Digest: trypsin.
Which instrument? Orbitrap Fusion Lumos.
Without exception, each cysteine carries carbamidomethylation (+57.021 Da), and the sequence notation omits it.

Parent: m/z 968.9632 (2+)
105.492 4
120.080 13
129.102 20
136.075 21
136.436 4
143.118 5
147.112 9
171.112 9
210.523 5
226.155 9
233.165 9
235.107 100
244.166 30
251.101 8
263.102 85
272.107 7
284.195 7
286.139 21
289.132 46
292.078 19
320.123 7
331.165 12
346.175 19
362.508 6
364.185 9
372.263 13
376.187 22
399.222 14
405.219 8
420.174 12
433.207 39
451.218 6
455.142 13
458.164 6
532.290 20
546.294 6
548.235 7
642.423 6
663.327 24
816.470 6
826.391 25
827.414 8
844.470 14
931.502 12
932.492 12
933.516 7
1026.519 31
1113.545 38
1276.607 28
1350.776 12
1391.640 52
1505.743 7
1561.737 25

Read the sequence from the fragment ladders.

The precursor m/z of 968.9632 at charge 2+ translates to a neutral mass of 1935.912 Da.

y fragments, read from the C-terminus, starting with one water and one proton (19.018):
y1 147.112: +128.094 = K
y2 244.166: +97.054 = P
y3 372.263: +128.097 = K
y4 532.290: +160.027 = C(+57.02)
y5 663.327: +131.037 = M
y6 826.391: +163.064 = Y
y8 1026.519: +200.128 = a gap (could be L/I + S, or T + V, in either order)
y9 1113.545: +87.026 = S
y10 1276.607: +163.062 = Y
y11 1391.640: +115.033 = D
y13 1561.737: +170.097 = a gap (could be A + V, or G + L/I, in either order)
Interval from the last y ion to the full peptide (MH+): 375.18 = an open gap

Starting from a proton (1.007), the b series reads from the N-terminus:
b2 263.102: +262.095 = a gap (could be D + F, or M + M, in either order)
b3 376.187: +113.085 = L/I
b4 433.207: +57.020 = G
b5 546.294: +113.087 = L/I

The steps fix (262.095 Da)LGLDYS(200.128 Da)YMCKPK, where a mass stands for residues that they leave open. Leu and Ile weigh the same, so both are written L.

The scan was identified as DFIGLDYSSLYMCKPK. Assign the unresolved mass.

- DF: calculated 262.095, observed 262.095
- SL: calculated 200.116, observed 200.128
Peptide mass: 1935.911 Da (calculated).

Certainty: almost certain, 99%
Explained peaks: 120.080 -> Imm-F, 129.102 -> y1-H2O, 136.075 -> Imm-Y, 143.118 -> IG-CO internal, 147.112 -> y1, 171.112 -> IG internal, 226.155 -> y2-H2O, 235.107 -> a2, 244.166 -> y2, 251.101 -> YS internal, 263.102 -> b2, 284.195 -> IGL internal, 286.139 -> GLD internal, 289.132 -> CK internal, 292.078 -> MC internal, 346.175 -> SLY-H2O internal, 364.185 -> SLY internal, 372.263 -> y3, 376.187 -> b3, 399.222 -> IGLD internal, 420.174 -> MCK internal, 433.207 -> b4, 451.218 -> YSSL internal, 455.142 -> YMC internal, 532.290 -> y4, 546.294 -> b5, 663.327 -> y5, 826.391 -> y6, 1026.519 -> y8, 1113.545 -> y9, 1276.607 -> y10, 1391.640 -> y11, 1561.737 -> y13